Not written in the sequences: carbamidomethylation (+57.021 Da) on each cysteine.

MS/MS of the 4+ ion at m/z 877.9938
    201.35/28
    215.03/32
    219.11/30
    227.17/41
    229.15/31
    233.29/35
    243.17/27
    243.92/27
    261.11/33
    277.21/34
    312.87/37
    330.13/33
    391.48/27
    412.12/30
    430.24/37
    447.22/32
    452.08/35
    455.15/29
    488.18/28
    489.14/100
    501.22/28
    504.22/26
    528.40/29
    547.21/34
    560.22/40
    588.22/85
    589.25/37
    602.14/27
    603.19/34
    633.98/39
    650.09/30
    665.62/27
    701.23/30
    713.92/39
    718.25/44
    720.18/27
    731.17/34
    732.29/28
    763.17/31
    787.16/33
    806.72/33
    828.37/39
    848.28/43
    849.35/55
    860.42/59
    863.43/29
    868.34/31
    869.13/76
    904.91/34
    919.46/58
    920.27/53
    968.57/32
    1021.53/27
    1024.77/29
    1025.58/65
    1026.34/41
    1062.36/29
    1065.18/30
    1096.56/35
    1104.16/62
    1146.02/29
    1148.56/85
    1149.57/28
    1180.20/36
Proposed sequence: MKKPELLVTPTSTADILPLIQAGATAFLVGEQR (90%)
Chemical formula: C158H266N40O47S | Theoretical neutral mass: 3507.9375 Da | Mass error: +2.5 ppm | Matched intensity: 28% | Backbone bonds with an ion: 12 of 32 | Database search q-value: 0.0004 | Protein match: tRNA hydroxylation protein P2 (trhP2, O32035) | Taxon: Bacillus subtilis | Neutral mass: 3507.946 Da
Fragment annotation: 243.17 b4++; 489.14 y4; 588.22 y5; 589.25 y5 M+1; 701.23 y6; 713.92 b13++; 848.28 y7; 863.43 b16++; 919.46 y8; 968.57 b18++; 1025.58 b19++; 1146.02 b21++; 1148.56 y11; 1149.57 y11 M+1

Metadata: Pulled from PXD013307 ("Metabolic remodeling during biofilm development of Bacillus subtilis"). Taxon: Bacillus subtilis subsp. subtilis NCIB 3610 = ATCC 6051 = DSM 10. Sample details: strain: NCIB 3610; material: pellicle biofilm cells; time: 28 h. Protease for the digest: trypsin. Method used for fragmentation: HCD. MS2 resolution: low (0.5 m/z tolerance).